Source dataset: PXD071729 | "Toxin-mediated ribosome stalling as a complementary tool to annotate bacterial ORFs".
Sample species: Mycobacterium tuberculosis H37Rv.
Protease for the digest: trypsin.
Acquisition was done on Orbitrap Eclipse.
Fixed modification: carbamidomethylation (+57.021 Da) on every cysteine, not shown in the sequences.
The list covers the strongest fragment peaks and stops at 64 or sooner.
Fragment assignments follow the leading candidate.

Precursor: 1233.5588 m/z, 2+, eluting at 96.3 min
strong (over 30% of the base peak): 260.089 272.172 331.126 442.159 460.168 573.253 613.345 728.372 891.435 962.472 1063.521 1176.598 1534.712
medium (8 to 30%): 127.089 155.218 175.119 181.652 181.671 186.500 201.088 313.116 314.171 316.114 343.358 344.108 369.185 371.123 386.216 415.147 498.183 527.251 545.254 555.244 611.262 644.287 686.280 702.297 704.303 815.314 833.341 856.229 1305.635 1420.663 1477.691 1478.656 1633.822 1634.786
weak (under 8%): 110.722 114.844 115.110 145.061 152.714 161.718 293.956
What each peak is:
175.119	y1 +R
272.172	y2 +P
386.216	y3 +N
613.345	y5 +NL
728.372	y6 +D
891.435	y7 +Y
962.472	y8 +A
1063.521	y9 +T
1176.598	y10 +L
1305.635	y11 +E
1420.663	y12 +D
1477.691	y13 +G
1534.712	y14 +G
145.061	b2 +SG
260.089	b3 +D
331.126	b4 +A
460.168	b5 +E
573.253	b6 +I
704.303	b7 +M
833.341	b8 +E
369.185	y3-NH3
313.116	b4-H2O
442.159	b5-H2O
555.244	b6-H2O
686.280	b7-H2O
815.314	b8-H2O
545.254	a6
201.088	int. AE
314.171	int. AEI
316.114	int. DAE
Ranking:
  SGDAEIMEVGGDELTAYDNLNPR | 99%
Formula: C102H160N28O41S
Theoretical neutral mass: 2465.1016 Da
Error: +0.6 ppm
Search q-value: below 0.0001
Protein: Threonine--tRNA ligase (thrS, P9WFT5)
Organism: Mycobacterium tuberculosis
Residues whose order the peaks leave open: S1-G2, N19-L20